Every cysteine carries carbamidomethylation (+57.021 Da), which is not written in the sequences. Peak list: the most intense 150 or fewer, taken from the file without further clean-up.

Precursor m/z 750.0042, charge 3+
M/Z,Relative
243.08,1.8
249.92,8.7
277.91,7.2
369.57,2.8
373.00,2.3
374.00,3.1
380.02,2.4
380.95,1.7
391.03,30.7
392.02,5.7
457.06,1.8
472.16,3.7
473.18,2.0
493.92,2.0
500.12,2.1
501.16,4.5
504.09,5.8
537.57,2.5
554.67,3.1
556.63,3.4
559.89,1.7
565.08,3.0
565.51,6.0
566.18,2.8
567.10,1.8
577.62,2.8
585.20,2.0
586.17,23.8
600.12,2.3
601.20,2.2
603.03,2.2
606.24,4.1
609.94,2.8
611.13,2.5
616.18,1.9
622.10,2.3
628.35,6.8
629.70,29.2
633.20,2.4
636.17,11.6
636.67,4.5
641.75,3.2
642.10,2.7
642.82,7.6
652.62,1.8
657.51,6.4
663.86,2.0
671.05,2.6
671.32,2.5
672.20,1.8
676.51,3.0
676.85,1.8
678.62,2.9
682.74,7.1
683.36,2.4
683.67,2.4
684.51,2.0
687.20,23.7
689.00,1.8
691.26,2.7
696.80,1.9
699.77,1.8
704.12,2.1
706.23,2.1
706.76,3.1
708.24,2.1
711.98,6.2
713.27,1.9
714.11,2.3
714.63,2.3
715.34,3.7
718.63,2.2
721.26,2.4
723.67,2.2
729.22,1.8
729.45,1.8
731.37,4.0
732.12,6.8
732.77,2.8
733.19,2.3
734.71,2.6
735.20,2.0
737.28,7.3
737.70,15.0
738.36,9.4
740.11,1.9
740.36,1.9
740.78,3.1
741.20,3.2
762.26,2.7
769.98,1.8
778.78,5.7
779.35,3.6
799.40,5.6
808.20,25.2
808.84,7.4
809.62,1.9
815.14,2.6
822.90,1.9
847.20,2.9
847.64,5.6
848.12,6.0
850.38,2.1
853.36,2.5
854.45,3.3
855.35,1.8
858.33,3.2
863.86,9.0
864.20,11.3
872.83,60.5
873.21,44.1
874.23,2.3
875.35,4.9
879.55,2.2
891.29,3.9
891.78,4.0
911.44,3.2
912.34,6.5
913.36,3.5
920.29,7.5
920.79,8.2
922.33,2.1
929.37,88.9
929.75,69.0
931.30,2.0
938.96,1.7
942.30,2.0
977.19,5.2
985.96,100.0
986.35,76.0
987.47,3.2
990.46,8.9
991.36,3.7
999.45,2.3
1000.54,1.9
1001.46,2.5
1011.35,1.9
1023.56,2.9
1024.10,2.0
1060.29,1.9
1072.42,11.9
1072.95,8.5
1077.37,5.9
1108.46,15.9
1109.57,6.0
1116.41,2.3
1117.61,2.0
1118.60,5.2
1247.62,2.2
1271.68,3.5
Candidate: NYLLEELDSPSHEDSSEAGR
Certainty: 99%
Mods: none; Chemical formula: C93H142N26O39; Intensity explained: 39%; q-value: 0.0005; Observed mass: 2246.991 Da; Residues whose order the peaks leave open: N1-Y2, E6-L7, P10-H12, S15-R20
Assigned peaks:
985.96	y18^2
929.37	y17^2
872.83	y16^2
391.03	b3
629.70	y12^2
808.20	y15^2
586.17	y11^2
687.20	y13^2
863.86	y16-H2O^2
990.46	b8
920.79	y17-H2O^2 or y17-NH3^2
392.02	b3 isotope
606.24	y6
991.36	b8 isotope
721.26	y7
850.38	y8

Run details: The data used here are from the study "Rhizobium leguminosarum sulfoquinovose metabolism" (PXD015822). Taxonomy: Rhizobium cf. leguminosarum. Conditions of this sample: material: whole cell lysate; treatment: sulfoquinovose. The protease used was trypsin. Spectra were acquired by CID fragmentation; the instrument was LTQ Orbitrap Elite. Expect fragment mass errors of up to 0.5 m/z.